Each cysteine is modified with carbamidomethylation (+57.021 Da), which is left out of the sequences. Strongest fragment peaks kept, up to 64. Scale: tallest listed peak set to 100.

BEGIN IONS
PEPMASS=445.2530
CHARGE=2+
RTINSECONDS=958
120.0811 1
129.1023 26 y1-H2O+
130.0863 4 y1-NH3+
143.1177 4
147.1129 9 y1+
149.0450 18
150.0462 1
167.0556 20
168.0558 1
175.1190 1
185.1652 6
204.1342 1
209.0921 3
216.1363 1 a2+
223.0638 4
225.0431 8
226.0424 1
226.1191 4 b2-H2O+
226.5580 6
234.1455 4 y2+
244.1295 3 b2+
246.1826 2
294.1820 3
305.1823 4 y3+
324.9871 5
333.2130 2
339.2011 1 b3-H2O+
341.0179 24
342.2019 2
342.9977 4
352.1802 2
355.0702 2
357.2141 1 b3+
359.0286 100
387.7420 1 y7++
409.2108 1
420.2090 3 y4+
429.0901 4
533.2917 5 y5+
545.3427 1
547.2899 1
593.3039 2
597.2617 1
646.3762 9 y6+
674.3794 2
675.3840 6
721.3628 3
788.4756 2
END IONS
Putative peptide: DKLLDASK
Conf.: confident, 99%
Modified residues: none
Formula: C38H68N10O14
Theoretical neutral mass: 888.4916 Da
Mass error: -0.2 ppm
Share of listed intensity explained: 23%
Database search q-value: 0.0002
Residues the ladder does not order: none

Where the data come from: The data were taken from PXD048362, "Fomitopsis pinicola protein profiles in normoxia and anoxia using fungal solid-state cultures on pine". Organism of origin: Fomitopsis pinicola. Protease: trypsin. Note that the instrument was Orbitrap Exploris 480.